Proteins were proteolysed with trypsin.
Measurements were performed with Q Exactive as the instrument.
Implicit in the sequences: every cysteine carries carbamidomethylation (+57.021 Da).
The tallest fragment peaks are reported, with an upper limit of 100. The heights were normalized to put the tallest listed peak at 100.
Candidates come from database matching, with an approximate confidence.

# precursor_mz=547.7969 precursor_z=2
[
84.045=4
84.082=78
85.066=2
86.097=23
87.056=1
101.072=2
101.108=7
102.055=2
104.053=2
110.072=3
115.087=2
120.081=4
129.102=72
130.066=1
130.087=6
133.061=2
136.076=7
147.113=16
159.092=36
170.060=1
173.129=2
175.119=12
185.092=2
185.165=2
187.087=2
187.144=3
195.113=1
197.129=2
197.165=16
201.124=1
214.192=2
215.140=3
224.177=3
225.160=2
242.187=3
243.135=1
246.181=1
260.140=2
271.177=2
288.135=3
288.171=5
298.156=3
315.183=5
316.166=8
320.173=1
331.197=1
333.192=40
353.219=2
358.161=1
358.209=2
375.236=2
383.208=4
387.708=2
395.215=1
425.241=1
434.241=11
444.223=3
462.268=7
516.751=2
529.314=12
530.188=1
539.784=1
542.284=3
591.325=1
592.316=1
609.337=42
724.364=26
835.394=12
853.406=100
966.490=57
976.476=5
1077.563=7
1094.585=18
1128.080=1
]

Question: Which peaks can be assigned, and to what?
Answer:
175.12 → y1
375.24 → y3
462.27 → y4
609.34 → y5
724.36 → y6
853.41 → y7
966.49 → y8
242.19 → b2
271.18 → y2-NH3
358.21 → y3-NH3
591.33 → y5-H2O
835.39 → y7-H2O
224.18 → b2-H2O
225.16 → b2-NH3
353.22 → b3-H2O
101.11 → a1
214.19 → a2
1094.59 → parent
173.13 → int. SI-CO
201.12 → int. SI
215.14 → int. IE-CO
243.14 → int. IE
358.16 → int. IED
84.05 → immonium E-H2O
84.08 → immonium K-NH3
86.10 → immonium L/I
102.06 → immonium E
120.08 → immonium F

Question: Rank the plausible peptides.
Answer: KIEDFSSIR
Chance of being right: 99%
Other possibilities: none found

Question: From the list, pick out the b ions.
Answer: b2.